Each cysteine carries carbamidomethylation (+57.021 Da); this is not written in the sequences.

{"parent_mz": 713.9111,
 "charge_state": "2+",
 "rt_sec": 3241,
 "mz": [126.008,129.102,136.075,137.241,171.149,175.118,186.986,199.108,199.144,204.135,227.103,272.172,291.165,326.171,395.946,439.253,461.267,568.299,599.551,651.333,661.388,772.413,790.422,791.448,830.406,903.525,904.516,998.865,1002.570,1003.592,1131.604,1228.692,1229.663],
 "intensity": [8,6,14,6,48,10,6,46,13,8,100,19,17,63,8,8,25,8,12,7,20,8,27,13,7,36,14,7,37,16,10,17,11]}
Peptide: VVPEVLETVGLSGK - 0.99
Modifications: none
Calculated mass: 1425.8079 Da
Share of listed intensity explained: 76%
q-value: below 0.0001
Residues whose order the peaks leave open: T8-V9, G10-L11, G13-K14
Fragment annotation:
| m/z | ion |
|---|---|
| 227.103 | PE internal |
| 326.171 | VPE internal |
| 171.149 | a2 |
| 199.108 | PE-28 internal |
| 1002.570 | y10 |
| 903.525 | y9 |
| 790.422 | y8 |
| 461.267 | y5 |
| 661.388 | y7 |
| 291.165 | y3 |
| 1228.692 | y12 |
| 199.144 | b2 |
| 1131.604 | y11 |
| 772.413 | y8-18 |
| 439.253 | PEVL internal |
| 204.135 | y2 |
| 568.299 | PEVLE internal |
| 129.102 | y1-18 |

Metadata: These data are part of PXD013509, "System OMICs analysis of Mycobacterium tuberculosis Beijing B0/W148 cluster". The specimen is from Mycobacterium tuberculosis. Experimental condition: material: cells; medium: Middlebrook 7H9 with OADC; extract: whole-cell lysate, in-gel trypsin digest. The peptides come from proteins digested with trypsin. Spectra were acquired on Q Exactive.